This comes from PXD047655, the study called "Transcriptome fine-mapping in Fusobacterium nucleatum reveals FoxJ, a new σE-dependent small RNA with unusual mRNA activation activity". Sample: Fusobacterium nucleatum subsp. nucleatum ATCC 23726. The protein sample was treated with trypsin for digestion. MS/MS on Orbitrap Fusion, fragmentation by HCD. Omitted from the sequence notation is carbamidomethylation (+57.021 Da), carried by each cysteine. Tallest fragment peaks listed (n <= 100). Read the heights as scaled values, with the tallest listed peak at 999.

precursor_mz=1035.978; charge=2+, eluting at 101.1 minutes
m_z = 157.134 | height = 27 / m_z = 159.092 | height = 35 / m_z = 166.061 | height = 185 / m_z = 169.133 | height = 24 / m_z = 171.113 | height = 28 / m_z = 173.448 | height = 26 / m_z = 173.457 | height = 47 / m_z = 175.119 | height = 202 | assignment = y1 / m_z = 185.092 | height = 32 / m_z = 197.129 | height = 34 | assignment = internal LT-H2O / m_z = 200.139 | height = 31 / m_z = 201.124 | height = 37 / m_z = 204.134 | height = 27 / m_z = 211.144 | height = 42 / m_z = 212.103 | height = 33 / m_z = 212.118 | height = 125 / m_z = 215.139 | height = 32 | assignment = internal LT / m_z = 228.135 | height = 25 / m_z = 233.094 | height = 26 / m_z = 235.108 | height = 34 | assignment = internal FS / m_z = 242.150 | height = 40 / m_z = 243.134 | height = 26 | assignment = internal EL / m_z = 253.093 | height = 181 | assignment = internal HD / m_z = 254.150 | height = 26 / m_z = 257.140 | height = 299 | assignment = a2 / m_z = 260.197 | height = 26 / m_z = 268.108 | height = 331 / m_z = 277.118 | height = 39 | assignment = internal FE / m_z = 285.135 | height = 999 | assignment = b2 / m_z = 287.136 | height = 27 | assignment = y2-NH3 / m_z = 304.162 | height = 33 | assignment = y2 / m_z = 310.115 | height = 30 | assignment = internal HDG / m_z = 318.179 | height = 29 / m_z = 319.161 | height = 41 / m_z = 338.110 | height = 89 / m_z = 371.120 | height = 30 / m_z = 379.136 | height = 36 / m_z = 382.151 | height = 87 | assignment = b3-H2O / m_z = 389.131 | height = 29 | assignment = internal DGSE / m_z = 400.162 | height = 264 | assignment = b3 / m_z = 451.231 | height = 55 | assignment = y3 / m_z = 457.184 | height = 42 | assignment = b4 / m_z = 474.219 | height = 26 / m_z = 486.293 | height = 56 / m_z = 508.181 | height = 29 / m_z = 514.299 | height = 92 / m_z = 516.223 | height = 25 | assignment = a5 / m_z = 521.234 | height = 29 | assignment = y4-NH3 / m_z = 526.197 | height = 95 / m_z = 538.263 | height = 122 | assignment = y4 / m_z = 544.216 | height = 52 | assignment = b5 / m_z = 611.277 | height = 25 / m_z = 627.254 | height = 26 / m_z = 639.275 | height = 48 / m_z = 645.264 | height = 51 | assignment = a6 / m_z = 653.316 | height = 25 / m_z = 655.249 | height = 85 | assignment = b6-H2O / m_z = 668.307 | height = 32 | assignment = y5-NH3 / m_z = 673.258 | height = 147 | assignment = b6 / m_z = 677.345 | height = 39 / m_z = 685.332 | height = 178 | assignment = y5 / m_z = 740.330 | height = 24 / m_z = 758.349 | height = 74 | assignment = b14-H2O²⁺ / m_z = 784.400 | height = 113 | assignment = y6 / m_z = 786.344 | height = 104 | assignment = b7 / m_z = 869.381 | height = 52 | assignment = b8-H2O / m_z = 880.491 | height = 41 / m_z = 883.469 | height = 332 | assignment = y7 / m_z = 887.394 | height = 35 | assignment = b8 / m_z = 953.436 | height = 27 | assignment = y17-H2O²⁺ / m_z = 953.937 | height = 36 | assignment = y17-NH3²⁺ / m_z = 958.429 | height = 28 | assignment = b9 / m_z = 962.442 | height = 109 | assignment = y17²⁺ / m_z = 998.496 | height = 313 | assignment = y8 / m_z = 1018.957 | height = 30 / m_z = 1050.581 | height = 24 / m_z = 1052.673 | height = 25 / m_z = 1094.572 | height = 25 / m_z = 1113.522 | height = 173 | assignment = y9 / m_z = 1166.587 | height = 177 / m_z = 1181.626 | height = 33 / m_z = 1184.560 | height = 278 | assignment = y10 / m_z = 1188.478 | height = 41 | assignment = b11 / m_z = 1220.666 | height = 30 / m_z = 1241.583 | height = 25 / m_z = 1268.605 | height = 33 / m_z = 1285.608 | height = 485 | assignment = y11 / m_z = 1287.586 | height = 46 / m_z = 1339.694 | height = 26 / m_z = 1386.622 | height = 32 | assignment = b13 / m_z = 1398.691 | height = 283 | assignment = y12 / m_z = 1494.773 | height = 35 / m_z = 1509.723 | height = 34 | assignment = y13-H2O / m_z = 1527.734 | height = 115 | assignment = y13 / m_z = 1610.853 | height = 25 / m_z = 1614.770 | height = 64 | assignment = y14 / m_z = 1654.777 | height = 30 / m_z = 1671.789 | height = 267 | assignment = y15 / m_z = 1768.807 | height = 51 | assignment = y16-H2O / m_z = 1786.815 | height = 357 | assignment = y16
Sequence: FHDGSELTADDVVFSFER, 0.99
Chemical formula: C92H131N23O32
Calculated monoisotopic mass: 2069.9330 Da
Intensity explained: 72%
Protein: ABC transporter, substrate-binding protein, family 5 (HMPREF0397_0075, D5RA40)
Neutral mass: 2069.941 Da
Order not fixed by the main ion series: none